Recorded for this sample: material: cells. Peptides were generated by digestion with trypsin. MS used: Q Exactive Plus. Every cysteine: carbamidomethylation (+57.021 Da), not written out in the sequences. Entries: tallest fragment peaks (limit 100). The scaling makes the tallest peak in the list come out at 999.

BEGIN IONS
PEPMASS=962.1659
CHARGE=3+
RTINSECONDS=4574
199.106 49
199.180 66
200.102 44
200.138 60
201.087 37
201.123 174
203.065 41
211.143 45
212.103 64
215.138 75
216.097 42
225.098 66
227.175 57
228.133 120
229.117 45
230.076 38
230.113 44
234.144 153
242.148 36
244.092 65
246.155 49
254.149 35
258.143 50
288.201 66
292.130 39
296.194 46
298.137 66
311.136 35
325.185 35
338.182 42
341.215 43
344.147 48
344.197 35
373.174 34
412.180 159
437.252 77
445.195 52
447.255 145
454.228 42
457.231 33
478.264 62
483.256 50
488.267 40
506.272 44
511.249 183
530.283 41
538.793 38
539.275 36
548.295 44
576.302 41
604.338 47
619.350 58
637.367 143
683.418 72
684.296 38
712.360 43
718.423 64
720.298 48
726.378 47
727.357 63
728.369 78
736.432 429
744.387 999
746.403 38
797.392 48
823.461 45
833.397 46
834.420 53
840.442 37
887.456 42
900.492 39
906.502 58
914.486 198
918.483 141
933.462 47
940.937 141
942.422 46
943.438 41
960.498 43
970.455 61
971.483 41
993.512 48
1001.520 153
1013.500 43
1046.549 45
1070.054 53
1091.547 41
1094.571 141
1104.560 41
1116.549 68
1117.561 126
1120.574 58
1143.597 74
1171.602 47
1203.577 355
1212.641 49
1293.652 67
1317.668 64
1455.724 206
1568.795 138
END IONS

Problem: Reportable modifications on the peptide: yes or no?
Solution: Nope.

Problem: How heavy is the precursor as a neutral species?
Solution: The neutral mass is 2883.476 Da, from (m/z − 1.00728) × 3.

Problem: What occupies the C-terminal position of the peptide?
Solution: K (lysine).

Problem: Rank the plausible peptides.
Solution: HSLVSLVSTSTLDDLISDSGLPAENVSK, 0.99

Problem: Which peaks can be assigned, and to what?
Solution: 234.14 [y2 +SK], 447.26 [y4 +NV], 576.30 [y5 +E], 744.39 [y7 +PA], 914.49 [y9 +GL], 1001.52 [y10 +S], 1116.55 [y11 +D], 1203.58 [y12 +S], 225.10 [b2 +HS], 338.18 [b3 +L], 437.25 [b4 +V], 637.37 [b6 +SL], 736.43 [b7 +V], 823.46 [b8 +S], 506.27 [b10^2 +TS], 1455.72 [b14], 728.37 [b14^2], 1568.80 [b15 +L], 726.38 [y7-18], 727.36 [y7-17], 840.44 [y8-17], 619.35 [b6-18], 718.42 [b7-18], 906.50 [b9-18], 1094.57 [b11-18], 604.34 [b12-18^2], 933.46 [b18-18^2], 1317.67 [b26-17^2], 199.18 [LI-28 internal], 201.09 [AE internal], 201.12 [SL internal], 203.07 [SD internal], 211.14 [LP internal], 215.14 [TL internal], 216.10 [EN-28 internal], 227.18 [LI internal], 229.12 [LD internal], 244.09 [EN internal], 258.14 [SGL internal], 298.14 [PAE internal], 412.18 [PAEN internal], 457.23 [LDDL internal], 511.25 [PAENV internal]

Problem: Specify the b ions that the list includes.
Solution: b2, b3, b4, b6, b7, b8, b10, b14 and b15.